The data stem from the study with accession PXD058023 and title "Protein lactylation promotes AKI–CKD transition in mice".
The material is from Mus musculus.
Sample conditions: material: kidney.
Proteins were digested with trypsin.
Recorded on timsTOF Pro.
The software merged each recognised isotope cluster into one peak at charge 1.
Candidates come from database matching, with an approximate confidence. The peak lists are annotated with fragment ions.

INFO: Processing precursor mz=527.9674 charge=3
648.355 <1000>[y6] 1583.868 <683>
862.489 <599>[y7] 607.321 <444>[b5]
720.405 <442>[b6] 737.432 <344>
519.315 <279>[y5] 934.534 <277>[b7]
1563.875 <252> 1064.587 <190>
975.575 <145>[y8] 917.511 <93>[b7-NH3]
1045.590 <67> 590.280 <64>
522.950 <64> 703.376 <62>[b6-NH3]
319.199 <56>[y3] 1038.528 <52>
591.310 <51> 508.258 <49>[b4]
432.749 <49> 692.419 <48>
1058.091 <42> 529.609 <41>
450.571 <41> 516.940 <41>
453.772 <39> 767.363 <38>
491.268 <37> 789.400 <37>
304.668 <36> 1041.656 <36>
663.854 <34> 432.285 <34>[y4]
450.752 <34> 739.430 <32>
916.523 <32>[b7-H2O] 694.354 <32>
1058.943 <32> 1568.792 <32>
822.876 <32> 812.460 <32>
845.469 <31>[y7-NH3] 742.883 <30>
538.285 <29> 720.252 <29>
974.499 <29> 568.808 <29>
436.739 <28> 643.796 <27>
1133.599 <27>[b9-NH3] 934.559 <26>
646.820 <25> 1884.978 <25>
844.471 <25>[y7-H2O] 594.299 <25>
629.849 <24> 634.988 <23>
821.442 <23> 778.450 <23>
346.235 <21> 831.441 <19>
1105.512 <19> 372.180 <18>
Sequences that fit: {"QHIEVLK[+86.0368]ESLTAK": 0.90}
Modifications: hydroxyisobutyrylation on K7
Formula: C70H120N18O23
Calculated mass: 1580.8774 Da
Precursor mass error: +1.9 ppm
Backbone bonds with an ion: 7 of 12
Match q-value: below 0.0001
Measured neutral mass: 1580.880 Da